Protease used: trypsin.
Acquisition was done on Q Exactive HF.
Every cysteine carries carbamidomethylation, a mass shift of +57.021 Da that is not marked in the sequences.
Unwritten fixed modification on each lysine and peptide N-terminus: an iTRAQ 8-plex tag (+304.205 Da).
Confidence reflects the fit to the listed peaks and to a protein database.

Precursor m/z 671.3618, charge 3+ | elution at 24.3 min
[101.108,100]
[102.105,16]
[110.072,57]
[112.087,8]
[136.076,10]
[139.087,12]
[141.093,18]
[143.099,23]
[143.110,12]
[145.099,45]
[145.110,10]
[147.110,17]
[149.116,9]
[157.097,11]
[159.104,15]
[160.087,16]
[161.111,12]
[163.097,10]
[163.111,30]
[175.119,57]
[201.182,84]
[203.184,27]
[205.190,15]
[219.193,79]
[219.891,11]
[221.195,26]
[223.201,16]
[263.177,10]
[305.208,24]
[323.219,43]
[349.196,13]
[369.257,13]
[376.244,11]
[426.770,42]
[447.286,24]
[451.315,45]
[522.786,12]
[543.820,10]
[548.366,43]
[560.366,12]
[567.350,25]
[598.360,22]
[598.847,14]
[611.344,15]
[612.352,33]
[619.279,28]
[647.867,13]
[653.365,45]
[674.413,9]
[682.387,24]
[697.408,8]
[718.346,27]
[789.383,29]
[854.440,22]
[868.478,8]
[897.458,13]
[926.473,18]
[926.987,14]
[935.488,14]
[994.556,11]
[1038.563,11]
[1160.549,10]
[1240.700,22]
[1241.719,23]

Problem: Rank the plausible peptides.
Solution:
#1 KDFSHAVSGAGGDR (0.99)

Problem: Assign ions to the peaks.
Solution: y1 (175.119), y7 (619.279), y8 (718.346), y9 (789.383), y12 (1160.549), b1^2 (369.257), b2^2 (426.770), b4^2 (543.820), b5^2 (612.352), b6^2 (647.867), b7^2 (697.408), imm H (110.072), imm R-NH3 (112.087)

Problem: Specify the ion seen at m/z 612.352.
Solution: That's b5^2 at m/z 612.352, in other words the first 5 residues (KDFSH), charge 2+.

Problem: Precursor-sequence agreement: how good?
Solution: m/z calculated: 671.3638. Resulting error: -3.0 ppm.

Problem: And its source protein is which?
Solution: ALG-2 interacting protein x (C7M84_005137, A0A3R7PT21), residues 599 to 612 (shared; other genes: 1).